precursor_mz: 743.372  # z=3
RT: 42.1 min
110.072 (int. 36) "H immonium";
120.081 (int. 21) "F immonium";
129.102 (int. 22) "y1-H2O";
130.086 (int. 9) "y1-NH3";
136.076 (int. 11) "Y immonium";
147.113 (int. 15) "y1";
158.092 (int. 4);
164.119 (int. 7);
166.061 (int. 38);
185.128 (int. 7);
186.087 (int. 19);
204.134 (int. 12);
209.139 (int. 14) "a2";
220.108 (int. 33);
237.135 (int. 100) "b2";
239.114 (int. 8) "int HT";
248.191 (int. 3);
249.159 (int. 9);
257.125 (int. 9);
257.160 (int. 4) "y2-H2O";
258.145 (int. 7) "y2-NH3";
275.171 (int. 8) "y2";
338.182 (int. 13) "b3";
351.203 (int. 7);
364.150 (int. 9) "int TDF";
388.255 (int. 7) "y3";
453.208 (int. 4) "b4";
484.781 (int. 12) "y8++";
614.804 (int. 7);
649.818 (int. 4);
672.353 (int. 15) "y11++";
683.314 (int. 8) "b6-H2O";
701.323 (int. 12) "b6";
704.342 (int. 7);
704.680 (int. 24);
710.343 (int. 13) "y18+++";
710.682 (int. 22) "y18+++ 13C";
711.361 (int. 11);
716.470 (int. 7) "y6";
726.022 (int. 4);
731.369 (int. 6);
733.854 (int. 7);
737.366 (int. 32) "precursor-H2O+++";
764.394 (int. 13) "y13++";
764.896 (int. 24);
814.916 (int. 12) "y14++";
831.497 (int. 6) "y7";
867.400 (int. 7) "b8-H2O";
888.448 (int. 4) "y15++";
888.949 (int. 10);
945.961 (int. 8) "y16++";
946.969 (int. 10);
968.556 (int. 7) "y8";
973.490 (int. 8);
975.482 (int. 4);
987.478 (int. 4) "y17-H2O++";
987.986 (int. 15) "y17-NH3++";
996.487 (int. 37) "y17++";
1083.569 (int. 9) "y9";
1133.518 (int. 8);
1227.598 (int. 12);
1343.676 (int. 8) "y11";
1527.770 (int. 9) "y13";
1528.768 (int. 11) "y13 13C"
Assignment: VHTDFTPSPYDHDSLKLQK (high, 99%)
Mods: none
Cleavages seen: 14 of 18
From protein: SAM and SH3 domain-containing protein 3 (SASH3, O75995)
Residues: 180-198
Stretches of unproven order: P7-S8, P9-Y10, S14-K16

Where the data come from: Source organism: Homo sapiens. Recorded for this sample: extract: whole proteome; method: triplex SILAC (light/medium/heavy), basic reversed-phase fractionation, Q Exactive; silac mix: light lenalidomide 1 uM, medium lenalidomide 10 uM, heavy DMSO; fraction: 04. Peptides were generated by digestion with trypsin. Fragmentation | HCD.